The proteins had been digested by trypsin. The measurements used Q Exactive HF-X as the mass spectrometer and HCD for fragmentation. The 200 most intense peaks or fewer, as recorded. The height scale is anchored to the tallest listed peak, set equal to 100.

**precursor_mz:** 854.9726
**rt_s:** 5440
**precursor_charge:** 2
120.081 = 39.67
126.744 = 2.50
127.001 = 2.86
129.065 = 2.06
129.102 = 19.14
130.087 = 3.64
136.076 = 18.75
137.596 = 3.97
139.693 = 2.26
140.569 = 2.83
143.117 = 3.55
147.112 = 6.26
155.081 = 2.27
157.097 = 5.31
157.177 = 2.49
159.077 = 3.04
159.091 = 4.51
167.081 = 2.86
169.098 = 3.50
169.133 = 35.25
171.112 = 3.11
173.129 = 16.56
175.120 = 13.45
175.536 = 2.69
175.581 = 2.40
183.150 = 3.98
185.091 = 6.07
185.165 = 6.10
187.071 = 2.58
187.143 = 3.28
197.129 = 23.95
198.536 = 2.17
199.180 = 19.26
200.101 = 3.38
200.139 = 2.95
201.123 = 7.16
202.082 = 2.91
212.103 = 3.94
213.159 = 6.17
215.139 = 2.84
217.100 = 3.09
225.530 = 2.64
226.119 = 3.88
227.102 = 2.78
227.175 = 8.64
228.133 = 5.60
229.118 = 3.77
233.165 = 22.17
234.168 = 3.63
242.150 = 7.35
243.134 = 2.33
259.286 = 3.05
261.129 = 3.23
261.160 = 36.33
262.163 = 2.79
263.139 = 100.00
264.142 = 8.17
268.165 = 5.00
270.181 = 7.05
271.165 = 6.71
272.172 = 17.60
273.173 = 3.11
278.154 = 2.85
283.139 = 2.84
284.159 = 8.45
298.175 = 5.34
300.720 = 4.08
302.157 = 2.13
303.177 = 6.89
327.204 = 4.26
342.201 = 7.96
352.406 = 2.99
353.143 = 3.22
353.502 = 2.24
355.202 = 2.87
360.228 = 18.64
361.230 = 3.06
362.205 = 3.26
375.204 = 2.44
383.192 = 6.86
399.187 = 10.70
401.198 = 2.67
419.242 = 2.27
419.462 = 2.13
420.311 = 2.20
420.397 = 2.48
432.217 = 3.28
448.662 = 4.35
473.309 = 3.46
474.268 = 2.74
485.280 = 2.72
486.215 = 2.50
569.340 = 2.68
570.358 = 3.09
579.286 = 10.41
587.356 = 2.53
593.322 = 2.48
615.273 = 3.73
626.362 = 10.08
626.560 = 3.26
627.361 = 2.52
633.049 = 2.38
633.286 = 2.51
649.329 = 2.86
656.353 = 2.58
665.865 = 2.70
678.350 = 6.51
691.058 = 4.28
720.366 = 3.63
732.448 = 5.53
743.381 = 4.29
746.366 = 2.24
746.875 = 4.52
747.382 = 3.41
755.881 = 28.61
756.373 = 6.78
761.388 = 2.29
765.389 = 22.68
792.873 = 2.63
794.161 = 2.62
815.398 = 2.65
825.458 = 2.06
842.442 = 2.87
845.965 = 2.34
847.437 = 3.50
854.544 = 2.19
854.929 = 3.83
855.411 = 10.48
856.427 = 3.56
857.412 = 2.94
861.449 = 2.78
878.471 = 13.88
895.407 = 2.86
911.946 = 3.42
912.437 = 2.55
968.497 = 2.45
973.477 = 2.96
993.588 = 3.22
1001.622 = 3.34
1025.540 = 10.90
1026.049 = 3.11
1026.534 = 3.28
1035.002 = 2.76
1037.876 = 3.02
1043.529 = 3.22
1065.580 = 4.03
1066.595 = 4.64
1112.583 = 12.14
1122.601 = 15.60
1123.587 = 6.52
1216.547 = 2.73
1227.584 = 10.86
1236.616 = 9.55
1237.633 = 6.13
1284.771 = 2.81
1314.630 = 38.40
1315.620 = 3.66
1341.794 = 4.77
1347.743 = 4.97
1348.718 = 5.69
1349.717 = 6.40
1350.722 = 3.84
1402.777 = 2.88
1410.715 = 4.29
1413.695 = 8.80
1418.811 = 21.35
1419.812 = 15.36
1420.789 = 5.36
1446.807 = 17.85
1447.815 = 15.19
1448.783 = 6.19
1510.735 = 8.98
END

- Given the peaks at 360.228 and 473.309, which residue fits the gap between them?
  With a residue mass of 113.084, leucine or isoleucine (L/I) matches the gap of 113.081.

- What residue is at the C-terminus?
  Phenylalanine (F)

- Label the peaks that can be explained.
  263.139  y2
120.081  immonium F
261.160  b2
233.165  a2
1418.811  a13
360.228  b3
1446.807  b13
1122.601  y10
1419.812  a13 isotope
1447.815  b13 isotope
1025.540  y9
264.142  y2 isotope
1349.717  y12
1448.783  y13
298.175  internal-TVP
1347.743  b12
327.204  internal-VLN
1350.722  y12 isotope
234.168  a2 isotope
473.309  b4
362.205  y3
361.230  b3 isotope
262.163  b2 isotope
665.865  b12-NH3++
569.340  b5-H2O
587.356  b5
845.965  parent-H2O++

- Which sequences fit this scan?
  FIVLNPTRFGTTVPF
Estimated confidence: 0.99
Could also be: none